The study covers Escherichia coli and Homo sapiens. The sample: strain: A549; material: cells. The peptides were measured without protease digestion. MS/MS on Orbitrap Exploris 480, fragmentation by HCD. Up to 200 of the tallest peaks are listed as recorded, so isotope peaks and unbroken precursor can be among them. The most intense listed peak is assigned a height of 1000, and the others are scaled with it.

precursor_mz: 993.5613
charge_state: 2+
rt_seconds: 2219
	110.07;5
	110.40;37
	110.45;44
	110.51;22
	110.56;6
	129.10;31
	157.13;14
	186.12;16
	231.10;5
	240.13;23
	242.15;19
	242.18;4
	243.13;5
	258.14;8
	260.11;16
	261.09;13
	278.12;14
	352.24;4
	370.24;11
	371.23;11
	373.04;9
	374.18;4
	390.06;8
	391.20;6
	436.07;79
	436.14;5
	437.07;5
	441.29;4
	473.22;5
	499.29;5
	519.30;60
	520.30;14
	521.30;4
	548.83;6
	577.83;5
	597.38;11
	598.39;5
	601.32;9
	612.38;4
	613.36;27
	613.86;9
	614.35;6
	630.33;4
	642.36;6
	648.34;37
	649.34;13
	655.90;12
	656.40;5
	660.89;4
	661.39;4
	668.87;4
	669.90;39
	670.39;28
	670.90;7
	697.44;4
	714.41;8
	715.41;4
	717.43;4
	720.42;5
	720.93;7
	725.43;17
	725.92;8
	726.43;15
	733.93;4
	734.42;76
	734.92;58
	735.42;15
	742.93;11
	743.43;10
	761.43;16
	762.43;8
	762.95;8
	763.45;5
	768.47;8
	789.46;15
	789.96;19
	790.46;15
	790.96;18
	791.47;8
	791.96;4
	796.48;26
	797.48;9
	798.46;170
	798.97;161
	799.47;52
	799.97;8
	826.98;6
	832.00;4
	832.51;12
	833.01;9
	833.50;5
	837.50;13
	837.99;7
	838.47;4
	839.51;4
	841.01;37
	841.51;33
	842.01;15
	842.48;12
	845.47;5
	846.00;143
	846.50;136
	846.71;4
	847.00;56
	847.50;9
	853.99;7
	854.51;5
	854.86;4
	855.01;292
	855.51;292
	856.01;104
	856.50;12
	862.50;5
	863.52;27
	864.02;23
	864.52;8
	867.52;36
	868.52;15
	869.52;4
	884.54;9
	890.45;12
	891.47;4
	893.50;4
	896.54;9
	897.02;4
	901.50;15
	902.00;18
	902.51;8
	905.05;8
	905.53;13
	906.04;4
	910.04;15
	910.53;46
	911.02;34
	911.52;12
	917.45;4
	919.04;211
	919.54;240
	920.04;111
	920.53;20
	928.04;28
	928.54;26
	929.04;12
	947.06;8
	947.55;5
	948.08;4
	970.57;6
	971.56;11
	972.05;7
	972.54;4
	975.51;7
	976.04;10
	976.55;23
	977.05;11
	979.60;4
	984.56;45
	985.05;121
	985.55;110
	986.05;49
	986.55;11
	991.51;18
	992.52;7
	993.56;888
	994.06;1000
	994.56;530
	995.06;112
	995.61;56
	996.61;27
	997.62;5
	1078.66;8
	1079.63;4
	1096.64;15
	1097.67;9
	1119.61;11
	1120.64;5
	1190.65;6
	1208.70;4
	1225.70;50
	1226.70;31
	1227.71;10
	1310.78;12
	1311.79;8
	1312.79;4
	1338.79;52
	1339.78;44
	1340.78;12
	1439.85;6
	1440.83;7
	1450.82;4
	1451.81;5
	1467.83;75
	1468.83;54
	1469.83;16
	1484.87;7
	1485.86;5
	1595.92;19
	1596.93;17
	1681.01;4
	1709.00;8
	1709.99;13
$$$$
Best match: AIGKARQAAKTEIEKLQM (prob. 99%)
Formula: C85H152N26O26S
Calculated monoisotopic mass: 1985.1092 Da
Backbone bonds with an ion: 15 of 17
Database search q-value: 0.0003
Protein: Proteasome subunit alpha type-3 (PSMA3, P25788)
Location: 165-182
Organism: Homo sapiens
Observed mass: 1985.108 Da
Annotation: 278.12 = y2, 391.20 = y3, 519.30 = y4, 648.34 = y5, 761.43 = y6, 890.45 = y7, 991.51 = y8, 1119.61 = y9, 1190.65 = y10, 901.50 = y16(2+), 242.15 = b3, 370.24 = b4, 441.29 = b5, 597.38 = b6, 796.48 = b8, 867.52 = b9, 995.61 = b10, 1096.64 = b11, 548.83 = b11(2+), 1225.70 = b12, 613.36 = b12(2+), 1338.79 = b13, 669.90 = b13(2+), 1467.83 = b14, 734.42 = b14(2+), 1595.92 = b15, 798.46 = b15(2+), 1709.00 = b16, 855.01 = b16(2+), 919.04 = b17(2+), 260.11 = y2-H2O, 261.09 = y2-NH3, 374.18 = y3-NH3, 630.33 = y5-H2O, 352.24 = b4-H2O, 1078.66 = b11-H2O, 1079.63 = b11-NH3, 660.89 = b13-H2O(2+), 1450.82 = b14-NH3, 725.92 = b14-NH3(2+), 789.46 = b15-H2O(2+), 789.96 = b15-NH3(2+), 846.00 = b16-H2O(2+), 910.04 = b17-H2O(2+), 910.53 = b17-NH3(2+), 157.13 = a2, 1681.01 = a16, 984.56 = precursor-H2O(2+), 985.05 = precursor-NH3(2+), 993.56 = precursor(2+), 186.12 = int. GK, 231.10 = int. TE, 240.13 = int. EK-H2O, 243.13 = int. EI, 258.14 = int. EK, 371.23 = int. IEK, 499.29 = int. EKLQ, 520.30 = y4+i, 521.30 = y4+2i, 613.86 = b12(2+)+i, 614.35 = b12(2+)+2i, 649.34 = y5+i, 661.39 = b13-H2O(2+)+i, 670.39 = b13(2+)+i, 734.92 = b14(2+)+i, 735.42 = b14(2+)+2i, 762.43 = y6+i, 790.46 = b15-NH3(2+)+i, 790.96 = b15-NH3(2+)+2i, 791.47 = b15-NH3(2+)+3i, 798.97 = b15(2+)+i, 799.47 = b15(2+)+2i, 799.97 = b15(2+)+3i, 846.50 = b16-H2O(2+)+i, 847.00 = b16-H2O(2+)+2i, 847.50 = b16-H2O(2+)+3i, 855.51 = b16(2+)+i, 856.01 = b16(2+)+2i, 868.52 = b9+i, 869.52 = b9+2i, 891.47 = y7+i, 902.00 = y16(2+)+i, 902.51 = y16(2+)+2i, 911.02 = b17-NH3(2+)+i, 911.52 = b17-NH3(2+)+2i, 919.54 = b17(2+)+i, 920.04 = b17(2+)+2i, 920.53 = b17(2+)+3i, 985.55 = precursor-NH3(2+)+i, 986.05 = precursor-NH3(2+)+2i, 986.55 = precursor-NH3(2+)+3i, 992.52 = y8+i, 994.06 = precursor(2+)+i, 994.56 = precursor(2+)+2i, 995.06 = precursor(2+)+3i, 996.61 = b10+i, 1226.70 = b12+i, 1339.78 = b13+i, 1340.78 = b13+2i, 1468.83 = b14+i, 1469.83 = b14+2i, 1596.93 = b15+i